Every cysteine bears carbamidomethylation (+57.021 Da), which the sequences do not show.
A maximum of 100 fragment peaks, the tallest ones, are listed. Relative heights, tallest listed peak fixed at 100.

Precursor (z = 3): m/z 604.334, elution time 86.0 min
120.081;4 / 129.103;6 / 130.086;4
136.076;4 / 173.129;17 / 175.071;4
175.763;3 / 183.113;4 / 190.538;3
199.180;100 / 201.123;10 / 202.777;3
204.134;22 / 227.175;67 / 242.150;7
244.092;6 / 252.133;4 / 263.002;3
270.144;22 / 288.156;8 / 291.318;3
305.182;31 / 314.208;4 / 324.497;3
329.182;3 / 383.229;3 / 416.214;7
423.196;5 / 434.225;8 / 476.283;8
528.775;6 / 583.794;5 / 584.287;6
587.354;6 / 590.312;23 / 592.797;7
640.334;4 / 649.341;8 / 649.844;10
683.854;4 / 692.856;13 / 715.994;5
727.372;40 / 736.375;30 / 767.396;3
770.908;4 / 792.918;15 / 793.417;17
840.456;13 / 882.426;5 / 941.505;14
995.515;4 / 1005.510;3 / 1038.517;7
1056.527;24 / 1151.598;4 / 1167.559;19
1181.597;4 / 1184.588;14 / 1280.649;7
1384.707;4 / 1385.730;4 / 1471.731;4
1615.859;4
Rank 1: unidentified

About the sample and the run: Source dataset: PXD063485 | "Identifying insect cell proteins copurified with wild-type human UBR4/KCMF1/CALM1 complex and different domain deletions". Sample from Trichoplusia ni. Complexes overexpressed in High Five cells, purified by HisTrap and size-exclusion chromatography; in-solution urea denaturation, DTT/IAA, digestion with trypsin, LysC or AspN (semi-specific N-terminal search); Orbitrap Exploris 480. Recorded for this sample: strain: High Five cells; material: purified recombinant human UBR4/KCMF1/CALM1 complex with copurified insect proteins; extract: HisTrap affinity and size-exclusion purification. Protease: trypsin. The mass spectrometer used was Orbitrap Exploris 480, with HCD as the fragmentation method.